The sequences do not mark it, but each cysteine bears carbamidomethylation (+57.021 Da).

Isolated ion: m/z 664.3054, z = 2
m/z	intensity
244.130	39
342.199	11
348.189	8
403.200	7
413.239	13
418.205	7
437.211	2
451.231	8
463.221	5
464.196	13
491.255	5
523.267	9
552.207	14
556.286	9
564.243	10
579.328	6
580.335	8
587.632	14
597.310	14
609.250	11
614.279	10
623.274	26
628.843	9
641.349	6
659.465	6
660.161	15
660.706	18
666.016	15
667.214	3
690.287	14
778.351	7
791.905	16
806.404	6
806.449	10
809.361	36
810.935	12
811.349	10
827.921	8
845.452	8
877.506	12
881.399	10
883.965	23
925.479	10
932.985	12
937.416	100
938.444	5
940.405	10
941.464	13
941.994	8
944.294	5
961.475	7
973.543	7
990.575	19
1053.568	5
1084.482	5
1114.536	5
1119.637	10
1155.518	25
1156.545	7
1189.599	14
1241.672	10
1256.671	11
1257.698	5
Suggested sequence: TAAFGAWDAFDR
Confidence: 0.99
PTMs: none
Chemical formula: C61H82N16O18
Precursor mass error: -2.3 ppm
Bond coverage: 6 of 11
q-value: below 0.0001
Protein's organism: Flavobacterium johnsoniae
Fragment matches: 437.21 y3, 623.27 y5, 809.36 y6, 937.42 y8, 1084.48 y9, 1155.52 y10, 244.13 b3

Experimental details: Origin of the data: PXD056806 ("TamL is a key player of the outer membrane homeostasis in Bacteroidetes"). The sample analysed here came from Flavobacterium johnsoniae. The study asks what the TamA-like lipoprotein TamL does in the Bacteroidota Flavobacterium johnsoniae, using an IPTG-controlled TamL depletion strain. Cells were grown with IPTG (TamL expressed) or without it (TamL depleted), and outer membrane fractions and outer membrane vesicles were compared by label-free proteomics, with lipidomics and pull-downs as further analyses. Recorded for this sample: medium: CYE medium. The protease here was trypsin. Data were collected on timsTOF Pro.